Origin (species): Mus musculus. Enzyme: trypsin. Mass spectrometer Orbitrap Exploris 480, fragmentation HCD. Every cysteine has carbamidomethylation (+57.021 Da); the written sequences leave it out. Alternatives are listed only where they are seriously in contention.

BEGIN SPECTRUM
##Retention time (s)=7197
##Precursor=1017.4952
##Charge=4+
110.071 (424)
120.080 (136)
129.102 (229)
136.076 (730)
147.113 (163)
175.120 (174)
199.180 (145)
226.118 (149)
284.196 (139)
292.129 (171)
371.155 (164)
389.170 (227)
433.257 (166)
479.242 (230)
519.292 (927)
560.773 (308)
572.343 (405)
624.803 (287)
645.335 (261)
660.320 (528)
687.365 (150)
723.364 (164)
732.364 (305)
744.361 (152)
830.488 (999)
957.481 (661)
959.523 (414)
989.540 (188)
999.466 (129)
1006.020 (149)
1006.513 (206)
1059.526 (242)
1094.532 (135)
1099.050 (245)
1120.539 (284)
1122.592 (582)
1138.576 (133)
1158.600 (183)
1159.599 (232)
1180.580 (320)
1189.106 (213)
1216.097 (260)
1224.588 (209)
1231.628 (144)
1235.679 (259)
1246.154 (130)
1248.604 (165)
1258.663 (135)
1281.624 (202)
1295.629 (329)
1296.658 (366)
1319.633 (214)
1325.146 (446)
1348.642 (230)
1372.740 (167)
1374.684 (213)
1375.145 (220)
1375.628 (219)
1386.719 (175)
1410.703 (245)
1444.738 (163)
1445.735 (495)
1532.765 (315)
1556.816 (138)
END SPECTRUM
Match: LYRPDSPQYQAVSMAYGEHLMQEHLYEPAGLVFAR (0.99)
Monoisotopic mass: 4065.9506 Da
Precursor mass error: +0.3 ppm
Matched intensity: 56%
Peak annotations:
110.07,imm H
120.08,imm F
136.08,imm Y
175.12,y(1)
226.12,internal PQ
292.13,internal QY
433.26,b(3)
479.24,b(8)^2
560.77,b(9)^2
624.80,b(10)^2
645.34,b(5)
660.32,b(11)^2
732.36,b(6)
744.36,b(13)-18^2
830.49,y(8)
957.48,b(8)
959.52,y(9)
1006.02,y(17)^2
1006.51,y(17)^2 M+1
1099.05,y(19)^2
1120.54,b(9)
1122.59,y(10)
1180.58,y(20)^2
1216.10,y(21)^2
1235.68,y(11)
1248.60,b(10)
1281.62,y(22)^2
1319.63,b(11)
1325.15,y(23)^2
1372.74,y(12)
1374.68,y(24)^2